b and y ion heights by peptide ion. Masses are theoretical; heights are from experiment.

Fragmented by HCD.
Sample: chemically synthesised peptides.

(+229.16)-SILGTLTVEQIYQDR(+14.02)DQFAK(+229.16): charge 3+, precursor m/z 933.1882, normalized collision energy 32
<pre>
1790.974 / 120 <b(14)>
1413.732 / 60 <y(9)>
1384.825 / 80 <b(11)>
1271.741 / 110 <b(10)>
1241.181 / 190 <y(19)(2+)>
1211.644 / 110 <b(19)(2+)>
1184.639 / 400 <y(18)(2+)>
1176.126 / 100 <b(18)(2+)>
1143.682 / 180 <b(9)>
1128.097 / 549 <y(17)(2+)>
1099.586 / 130 <y(16)(2+)>
1049.062 / 160 <y(15)(2+)>
1038.562 / 320 <b(16)(2+)>
1014.640 / 110 <b(8)>
1007.584 / 50 <y(6)>
992.521 / 290 <y(14)(2+)>
941.997 / 90 <y(13)(2+)>
915.571 / 260 <b(7)>
892.462 / 140 <y(12)(2+)>
837.467 / 180 <y(5)>
827.941 / 240 <y(11)(2+)>
814.524 / 240 <b(6)>
763.912 / 70 <y(10)(2+)>
722.440 / 350 <y(4)>
707.370 / 90 <y(9)(2+)>
701.440 / 260 <b(5)>
600.392 / 210 <b(4)>
594.381 / 130 <y(3)>
561.809 / 50 <y(7)(2+)>
543.370 / 529 <b(3)>
504.295 / 999 <y(6)(2+)>
447.313 / 190 <y(2)>
430.286 / 559 <b(2)>
376.276 / 320 <y(1)>
317.202 / 500 <b(1)>
</pre>

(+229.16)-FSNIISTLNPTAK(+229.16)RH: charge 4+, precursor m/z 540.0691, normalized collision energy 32
<pre>
804.482 / 30 <b(5)>
733.936 / 160 <y(11)(2+)>
691.398 / 490 <b(4)>
677.394 / 999 <y(10)(2+)>
633.878 / 130 <y(9)(2+)>
583.354 / 100 <y(8)(2+)>
578.314 / 370 <b(3)>
527.321 / 110 <y(12)(3+)>
526.812 / 180 <y(7)(2+)>
469.790 / 150 <y(6)(2+)>
464.271 / 10 <b(2)>
377.239 / 10 <b(1)>
156.077 / 40 <y(1)>
</pre>

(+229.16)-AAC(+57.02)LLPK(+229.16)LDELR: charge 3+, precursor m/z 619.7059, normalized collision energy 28
<pre>
841.999 / 70 <b(11)(2+)>
785.457 / 460 <b(10)(2+)>
778.955 / 50 <y(11)(2+)>
758.443 / 80 <b(5)>
743.437 / 30 <y(10)(2+)>
720.936 / 410 <b(9)(2+)>
663.421 / 40 <y(9)(2+)>
645.359 / 200 <b(4)>
606.881 / 110 <y(8)(2+)>
550.337 / 200 <y(7)(2+)>
532.275 / 140 <b(3)>
417.246 / 490 <y(3)>
372.244 / 60 <b(2)>
323.182 / 30 <y(5)(2+)>
301.207 / 90 <b(1)>
288.203 / 999 <y(2)>
175.119 / 250 <y(1)>
</pre>

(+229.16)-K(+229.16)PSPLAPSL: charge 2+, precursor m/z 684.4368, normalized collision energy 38
<pre>
1052.687 / 170 <b(6)>
981.650 / 130 <b(5)>
781.445 / 10 <y(8)>
771.513 / 50 <b(3)>
618.889 / 60 <b(8)(2+)>
597.361 / 20 <y(6)>
587.428 / 370 <b(1)>
575.373 / 30 <b(7)(2+)>
526.847 / 859 <b(6)(2+)>
491.328 / 999 <b(5)(2+)>
434.786 / 40 <b(4)(2+)>
387.224 / 100 <y(4)>
316.187 / 799 <y(3)>
219.134 / 230 <y(2)>
132.102 / 20 <y(1)>
</pre>

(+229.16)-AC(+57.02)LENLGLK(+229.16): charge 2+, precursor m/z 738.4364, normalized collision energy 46
<pre>
1100.597 / 10 <b(8)>
1015.635 / 10 <y(7)>
987.513 / 100 <b(7)>
930.492 / 90 <b(6)>
817.408 / 480 <b(5)>
703.365 / 569 <b(4)>
659.465 / 110 <y(4)>
574.322 / 330 <b(3)>
546.381 / 170 <y(3)>
489.360 / 150 <y(2)>
461.238 / 999 <b(2)>
376.276 / 509 <y(1)>
301.207 / 799 <b(1)>
</pre>

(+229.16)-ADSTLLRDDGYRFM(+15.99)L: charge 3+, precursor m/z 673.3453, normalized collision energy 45
<pre>
859.414 / 100 <y(14)(2+)>
830.482 / 100 <b(6)>
802.392 / 60 <y(6)>
718.865 / 140 <b(11)(2+)>
717.398 / 450 <b(5)>
637.333 / 310 <b(10)(2+)>
608.822 / 500 <b(9)(2+)>
604.314 / 999 <b(4)>
582.307 / 10 <y(4)>
551.309 / 130 <b(8)(2+)>
503.266 / 529 <b(3)>
493.795 / 100 <b(7)(2+)>
416.234 / 929 <b(2)>
301.207 / 350 <b(1)>
279.137 / 30 <y(2)>
132.102 / 130 <y(1)>
</pre>

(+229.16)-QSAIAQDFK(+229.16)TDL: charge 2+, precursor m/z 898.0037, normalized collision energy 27
<pre>
1437.779 / 80 <y(11)>
1350.747 / 40 <y(10)>
1279.710 / 70 <y(9)>
1166.625 / 140 <y(8)>
1095.588 / 70 <y(7)>
1090.573 / 30 <b(8)>
967.530 / 70 <y(6)>
943.505 / 330 <b(7)>
852.503 / 320 <y(5)>
832.456 / 999 <b(11)(2+)>
828.478 / 60 <b(6)>
774.943 / 130 <b(10)(2+)>
724.419 / 200 <b(9)(2+)>
719.393 / 10 <y(11)(2+)>
705.434 / 50 <y(4)>
700.419 / 100 <b(5)>
629.382 / 190 <b(4)>
516.298 / 150 <b(3)>
445.261 / 70 <b(2)>
358.229 / 190 <b(1)>
</pre>

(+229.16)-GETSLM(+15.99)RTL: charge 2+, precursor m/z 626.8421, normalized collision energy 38
<pre>
864.433 / 121 <b(6)>
837.450 / 61 <y(7)>
736.402 / 30 <y(6)>
717.398 / 848 <b(5)>
604.314 / 999 <b(4)>
561.295 / 91 <b(8)(2+)>
517.282 / 303 <b(3)>
510.771 / 151 <b(7)(2+)>
416.234 / 515 <b(2)>
389.251 / 272 <y(3)>
287.192 / 182 <b(1)>
233.150 / 394 <y(2)>
132.102 / 91 <y(1)>
</pre>

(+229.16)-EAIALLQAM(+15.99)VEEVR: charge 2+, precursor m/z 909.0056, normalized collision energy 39
<pre>
1387.761 / 10 <y(12)>
1274.677 / 20 <y(11)>
1203.640 / 20 <y(10)>
1186.670 / 10 <b(9)>
1090.556 / 20 <y(9)>
1039.635 / 110 <b(8)>
977.472 / 30 <y(8)>
968.598 / 170 <b(7)>
849.413 / 20 <y(7)>
840.539 / 400 <b(6)>
727.455 / 709 <b(5)>
631.341 / 90 <y(5)>
614.371 / 789 <b(4)>
543.334 / 709 <b(3)>
532.273 / 70 <y(4)>
430.250 / 999 <b(2)>
403.230 / 200 <y(3)>
359.213 / 769 <b(1)>
274.187 / 599 <y(2)>
175.119 / 390 <y(1)>
</pre>

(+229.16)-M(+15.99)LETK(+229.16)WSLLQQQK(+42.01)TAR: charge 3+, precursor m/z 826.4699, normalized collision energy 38
<pre>
1400.765 / 370 <y(11)>
1214.685 / 679 <y(10)>
1152.145 / 70 <b(15)(2+)>
1127.653 / 330 <y(9)>
1051.102 / 460 <y(15)(2+)>
1014.569 / 549 <y(8)>
994.560 / 250 <y(14)(2+)>
930.039 / 350 <y(13)(2+)>
901.485 / 609 <y(7)>
879.515 / 450 <y(12)(2+)>
852.992 / 90 <b(10)(2+)>
788.962 / 140 <b(9)(2+)>
773.426 / 460 <y(6)>
732.420 / 210 <b(8)(2+)>
675.878 / 170 <b(7)(2+)>
645.368 / 340 <y(5)>
632.362 / 100 <b(6)(2+)>
619.332 / 100 <b(3)>
539.323 / 180 <b(5)(2+)>
517.309 / 230 <y(4)>
490.290 / 50 <b(2)>
377.206 / 240 <b(1)>
347.204 / 260 <y(3)>
246.156 / 240 <y(2)>
175.119 / 999 <y(1)>
</pre>

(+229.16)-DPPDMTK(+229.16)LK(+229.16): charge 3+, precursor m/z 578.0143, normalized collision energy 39
<pre>
1290.786 / 10 <y(7)>
1193.733 / 10 <y(6)>
947.665 / 10 <y(4)>
846.618 / 10 <y(3)>
694.423 / 909 <y(8)(2+)>
678.883 / 20 <b(8)(2+)>
654.330 / 180 <b(4)>
645.896 / 280 <y(7)(2+)>
622.341 / 40 <b(7)(2+)>
597.370 / 60 <y(6)(2+)>
539.857 / 410 <y(5)(2+)>
489.360 / 90 <y(2)>
474.336 / 40 <y(4)(2+)>
442.250 / 30 <b(2)>
423.812 / 30 <y(3)(2+)>
376.276 / 160 <y(1)>
345.197 / 999 <b(1)>
</pre>